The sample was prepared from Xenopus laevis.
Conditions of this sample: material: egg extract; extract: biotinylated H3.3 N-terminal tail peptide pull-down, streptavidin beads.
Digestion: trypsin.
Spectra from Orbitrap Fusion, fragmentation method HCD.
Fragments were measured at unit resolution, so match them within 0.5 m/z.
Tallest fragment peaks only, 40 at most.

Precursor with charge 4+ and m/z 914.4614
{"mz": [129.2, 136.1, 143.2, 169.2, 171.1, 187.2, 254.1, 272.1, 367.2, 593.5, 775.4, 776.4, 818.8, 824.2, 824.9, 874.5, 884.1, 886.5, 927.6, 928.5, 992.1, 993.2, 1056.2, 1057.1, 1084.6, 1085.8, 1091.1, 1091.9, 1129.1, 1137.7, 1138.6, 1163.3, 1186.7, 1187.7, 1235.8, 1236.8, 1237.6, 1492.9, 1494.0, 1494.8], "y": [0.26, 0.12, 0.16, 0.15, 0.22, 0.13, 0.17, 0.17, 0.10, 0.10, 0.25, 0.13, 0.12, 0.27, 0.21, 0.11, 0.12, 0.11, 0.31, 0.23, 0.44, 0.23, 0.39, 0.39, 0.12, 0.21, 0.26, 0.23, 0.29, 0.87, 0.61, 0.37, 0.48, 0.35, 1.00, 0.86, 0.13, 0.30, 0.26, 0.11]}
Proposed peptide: VATIGTKPDSNTPVYQESYERMEALVTELKER, high
Modified residues: none
Molecular formula: C158H256N42O55S
Calculated mass: 3653.8247 Da
Precursor mass error: -2.2 ppm
Matched intensity: 54%
Backbone bonds with an ion: 13 of 31
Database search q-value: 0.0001
Measured neutral mass: 3653.816 Da
Order taken from the database: V1-A2, I4-K7, P8-N11, Y19-L25, T27-R32
Fragment matches: 775.4 = y6, 874.5 = y7 +V, 884.1 = y14^2, 927.6 = y15^2 +S, 992.1 = y16^2 +E, 1056.2 = y17^2 +Q, 1137.7 = y18^2 +Y, 1186.7 = y19^2 +V, 1235.8 = y20^2 +P, 824.2 = y20^3, 1492.9 = y25^2, 171.1 = b2 +VA, 272.1 = b3 +T, 1084.6 = b11, 593.5 = b12^2 +T, 254.1 = b3-H2O, 367.2 = b4-H2O, 143.2 = a2, 1091.1 = b20^2 or y28^3, 136.1 = immonium Y, 776.4 = y6 M+1